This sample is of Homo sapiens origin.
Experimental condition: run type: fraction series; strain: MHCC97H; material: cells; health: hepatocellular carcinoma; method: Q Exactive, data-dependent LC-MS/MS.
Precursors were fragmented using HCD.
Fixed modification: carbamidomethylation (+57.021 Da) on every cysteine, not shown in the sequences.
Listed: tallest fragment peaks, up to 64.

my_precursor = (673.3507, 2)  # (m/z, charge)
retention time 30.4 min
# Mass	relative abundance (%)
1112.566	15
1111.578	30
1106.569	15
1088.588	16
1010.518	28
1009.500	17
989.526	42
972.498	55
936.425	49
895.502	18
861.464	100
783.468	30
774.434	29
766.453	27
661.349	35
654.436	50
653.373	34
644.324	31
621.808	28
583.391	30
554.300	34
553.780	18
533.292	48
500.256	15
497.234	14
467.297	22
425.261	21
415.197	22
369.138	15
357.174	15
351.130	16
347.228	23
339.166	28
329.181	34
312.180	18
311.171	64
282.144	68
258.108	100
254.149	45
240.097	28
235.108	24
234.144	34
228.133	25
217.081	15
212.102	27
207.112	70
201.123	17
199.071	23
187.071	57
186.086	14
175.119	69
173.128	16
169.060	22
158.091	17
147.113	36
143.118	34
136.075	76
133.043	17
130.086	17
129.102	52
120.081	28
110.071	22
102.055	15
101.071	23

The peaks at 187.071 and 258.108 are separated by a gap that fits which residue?
The residue mass of alanine (A) is 71.037, which matches the gap of 71.037.

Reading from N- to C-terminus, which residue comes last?
K = lysine.

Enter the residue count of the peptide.
Peptide length = 13 residues.

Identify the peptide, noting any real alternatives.
1. EGAVQSIQGELSK, 99%

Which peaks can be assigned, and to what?
- 101.071: imm(Q)
- 102.055: a1
- 129.102: y1-H2O
- 130.086: y1-NH3
- 147.113: y1
- 169.060: b2-H2O
- 187.071: b2
- 228.133: int. GAV
- 234.144: y2
- 240.097: b3-H2O
- 258.108: b3
- 329.181: a4
- 339.166: b4-H2O
- 347.228: y3
- 357.174: b4
- 533.292: y5
- 644.324: y6-NH3
- 661.349: y6
- 774.434: y7
- 861.464: y8
- 972.498: y9-NH3
- 989.526: y9
- 1088.588: y10